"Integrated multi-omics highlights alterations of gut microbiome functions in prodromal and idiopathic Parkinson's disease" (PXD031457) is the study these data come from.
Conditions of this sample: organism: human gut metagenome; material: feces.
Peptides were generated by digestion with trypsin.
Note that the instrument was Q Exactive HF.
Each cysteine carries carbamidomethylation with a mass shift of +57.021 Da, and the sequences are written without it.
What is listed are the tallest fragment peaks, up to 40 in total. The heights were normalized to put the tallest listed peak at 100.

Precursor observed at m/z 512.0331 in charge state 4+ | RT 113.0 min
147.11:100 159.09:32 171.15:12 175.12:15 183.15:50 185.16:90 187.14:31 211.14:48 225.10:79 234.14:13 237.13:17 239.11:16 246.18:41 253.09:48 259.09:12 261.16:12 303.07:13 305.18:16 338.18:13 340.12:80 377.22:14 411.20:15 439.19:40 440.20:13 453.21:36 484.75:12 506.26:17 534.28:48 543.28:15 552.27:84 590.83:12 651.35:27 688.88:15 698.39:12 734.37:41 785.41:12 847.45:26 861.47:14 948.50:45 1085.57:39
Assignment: VLSHDVPLVHTIVEEMVK
Confidence: secure, 99%
Error: +0.3 ppm | Observed mass: 2044.103 Da
Peak labels: 147.11 -> y1, 183.15 -> int PL-CO, 185.16 -> a2, 211.14 -> int PL, 225.10 -> int SH, 237.13 -> int VH, 239.11 -> int HT, 246.18 -> y2, 253.09 -> int HD, 259.09 -> int EE, 338.18 -> int LSH, 340.12 -> int SHD, 377.22 -> y3, 439.19 -> int SHDV, 453.21 -> int LSHD, 506.26 -> y4, 534.28 -> y9-H2O(2+), 543.28 -> y9(2+), 552.27 -> b5, 590.83 -> b11-H2O(2+), 651.35 -> b6, 688.88 -> y12-H2O(2+), 734.37 -> y6, 847.45 -> y7, 861.47 -> b8, 948.50 -> y8, 1085.57 -> y9